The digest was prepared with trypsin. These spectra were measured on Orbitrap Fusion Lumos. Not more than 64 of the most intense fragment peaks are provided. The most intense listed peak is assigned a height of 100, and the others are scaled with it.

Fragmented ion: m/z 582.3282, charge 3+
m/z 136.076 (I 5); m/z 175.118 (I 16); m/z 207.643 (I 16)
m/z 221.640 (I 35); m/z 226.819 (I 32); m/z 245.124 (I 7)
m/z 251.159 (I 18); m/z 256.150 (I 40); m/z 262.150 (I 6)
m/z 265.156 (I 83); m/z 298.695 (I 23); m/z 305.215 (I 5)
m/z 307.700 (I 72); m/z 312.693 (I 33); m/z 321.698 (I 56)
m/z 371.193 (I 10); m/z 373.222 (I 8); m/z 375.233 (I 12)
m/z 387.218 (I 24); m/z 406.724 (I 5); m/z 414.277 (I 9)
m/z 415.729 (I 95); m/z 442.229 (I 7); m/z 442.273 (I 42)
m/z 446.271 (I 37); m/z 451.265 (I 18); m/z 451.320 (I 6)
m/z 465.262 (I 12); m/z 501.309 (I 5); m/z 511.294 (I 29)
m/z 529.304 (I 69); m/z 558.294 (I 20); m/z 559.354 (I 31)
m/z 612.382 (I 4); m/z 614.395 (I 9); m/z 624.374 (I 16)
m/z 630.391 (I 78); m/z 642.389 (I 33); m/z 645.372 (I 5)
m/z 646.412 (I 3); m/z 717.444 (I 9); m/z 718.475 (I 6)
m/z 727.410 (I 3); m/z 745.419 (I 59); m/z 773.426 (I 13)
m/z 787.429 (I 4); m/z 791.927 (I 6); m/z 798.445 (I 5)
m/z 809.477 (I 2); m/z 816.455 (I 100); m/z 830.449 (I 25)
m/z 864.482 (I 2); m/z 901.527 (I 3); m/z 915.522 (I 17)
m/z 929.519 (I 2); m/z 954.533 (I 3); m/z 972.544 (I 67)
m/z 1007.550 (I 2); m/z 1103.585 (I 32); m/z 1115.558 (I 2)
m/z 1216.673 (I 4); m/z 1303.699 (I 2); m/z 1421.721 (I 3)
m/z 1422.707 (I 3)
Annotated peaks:
175.118: y1
262.150: y2
375.233: y3
446.271: y4
559.354: y5
630.391: y6
745.419: y7
816.455: y8
915.522: y9
972.544: y10
1103.585: y11
1216.673: y12
1303.699: y13
442.273: b1
221.640: b1++
529.304: b2
265.156: b2++
642.389: b3
321.698: b3++
773.426: b4
387.218: b4++
830.449: b5
415.729: b5++
929.519: b6
465.262: b6++
558.294: b8++
245.124: y2-NH3
612.382: y6-H2O
727.410: y7-H2O
798.445: y8-H2O
954.533: y10-H2O
511.294: b2-H2O
256.150: b2-H2O++
624.374: b3-H2O
312.693: b3-H2O++
406.724: b5-H2O++
414.277: a1
501.309: a2
614.395: a3
901.527: a6
371.193: int ADAL
305.215: tag ion
Top candidate: [+304.2071]-HSLMGVADALAISR, probability 99%
PTMs: a TMTpro tag on the N-terminus
Formula: C69[13C]7H130N20[15N]2O22S
Share of listed intensity explained: 82%
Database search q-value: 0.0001
Order not shown by the fragments: none